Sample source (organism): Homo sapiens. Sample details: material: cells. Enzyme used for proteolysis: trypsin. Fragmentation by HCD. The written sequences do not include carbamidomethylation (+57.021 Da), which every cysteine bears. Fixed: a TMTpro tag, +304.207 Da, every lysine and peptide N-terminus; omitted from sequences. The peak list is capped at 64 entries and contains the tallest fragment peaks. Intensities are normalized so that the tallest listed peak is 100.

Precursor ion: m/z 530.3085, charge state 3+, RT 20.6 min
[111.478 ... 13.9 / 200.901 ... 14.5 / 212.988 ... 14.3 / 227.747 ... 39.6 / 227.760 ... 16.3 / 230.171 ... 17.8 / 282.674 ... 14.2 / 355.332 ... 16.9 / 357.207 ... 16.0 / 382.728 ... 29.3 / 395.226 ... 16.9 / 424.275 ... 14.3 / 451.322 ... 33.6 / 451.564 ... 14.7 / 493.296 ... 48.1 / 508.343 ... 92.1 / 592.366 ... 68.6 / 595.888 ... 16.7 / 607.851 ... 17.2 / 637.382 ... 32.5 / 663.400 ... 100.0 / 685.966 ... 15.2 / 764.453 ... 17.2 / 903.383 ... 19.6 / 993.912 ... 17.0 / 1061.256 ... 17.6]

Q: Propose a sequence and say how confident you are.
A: TSVATSTEGK (very strong)

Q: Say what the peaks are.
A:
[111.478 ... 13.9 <n/a> / 200.901 ... 14.5 <n/a> / 212.988 ... 14.3 <n/a> / 227.747 ... 39.6 <n/a> / 227.760 ... 16.3 <n/a> / 230.171 ... 17.8 <n/a> / 282.674 ... 14.2 <n/a> / 355.332 ... 16.9 <n/a> / 357.207 ... 16.0 <n/a> / 382.728 ... 29.3 <n/a> / 395.226 ... 16.9 <n/a> / 424.275 ... 14.3 <n/a> / 451.322 ... 33.6 <y1> / 451.564 ... 14.7 <n/a> / 493.296 ... 48.1 <b2> / 508.343 ... 92.1 <y2> / 592.366 ... 68.6 <b3> / 595.888 ... 16.7 <n/a> / 607.851 ... 17.2 <n/a> / 637.382 ... 32.5 <y3> / 663.400 ... 100.0 <b4> / 685.966 ... 15.2 <n/a> / 764.453 ... 17.2 <b5> / 903.383 ... 19.6 <n/a> / 993.912 ... 17.0 <n/a> / 1061.256 ... 17.6 <n/a>]

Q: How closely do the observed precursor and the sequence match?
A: Error +4.5 ppm vs. calculated m/z 530.3061.